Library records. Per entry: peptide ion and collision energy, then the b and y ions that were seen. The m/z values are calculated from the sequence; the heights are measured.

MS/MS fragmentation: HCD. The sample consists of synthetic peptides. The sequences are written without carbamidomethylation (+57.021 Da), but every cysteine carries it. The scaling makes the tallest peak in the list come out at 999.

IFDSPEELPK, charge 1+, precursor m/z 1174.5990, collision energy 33
147.113;100 [y1] / 244.166;729 [y2] / 261.160;130 [b2] /
357.250;330 [y3] / 376.187;180 [b3] / 463.219;310 [b4] /
486.292;230 [y4] / 689.314;210 [b6] / 712.388;649 [y6] /
799.420;629 [y7] / 818.357;999 [b7] / 914.447;130 [y8] /
931.441;509 [b8] / 1061.515;80 [y9]

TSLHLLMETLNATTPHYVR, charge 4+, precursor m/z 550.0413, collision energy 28
175.119;80 [y1] / 189.087;50 [b2] / 274.187;50 [y2] /
287.658;70 [y4^2+] / 333.203;50 [b6^2+] / 336.185;300 [y5^2+] /
353.517;10 [y9^3+] / 386.709;120 [y6^2+] / 391.212;60 [y10^3+] /
398.723;20 [b7^2+] / 437.233;240 [y7^2+] / 439.230;110 [b4] /
463.244;90 [b8^2+] / 472.751;310 [y8^2+] / 513.768;120 [b9^2+] /
529.773;999 [y9^2+] / 552.314;260 [b5] / 574.310;80 [y4] /
586.315;280 [y10^2+] / 627.332;60 [b11^2+] / 636.838;180 [y11^2+] /
665.398;460 [b6] / 671.362;809 [y5] / 701.360;100 [y12^2+] /
766.880;20 [y13^2+] / 772.410;290 [y6] / 796.439;240 [b7] /
873.458;320 [y7] / 925.481;260 [b8] / 944.495;110 [y8] /
1026.529;250 [b9] / 1058.538;90 [y9]

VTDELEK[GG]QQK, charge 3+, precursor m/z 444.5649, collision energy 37
138.089;140 [y2^2+] / 147.113;999 [y1] / 201.123;430 [b2] /
275.171;300 [y2] / 316.150;110 [b3] / 403.230;390 [y3] /
444.251;100 [y6^2+] / 445.193;120 [b4] / 593.291;80 [b9^2+] /
645.368;809 [y4] / 774.410;749 [y5] / 887.495;360 [y6] /
1016.537;130 [y7] / 1131.564;90 [y8]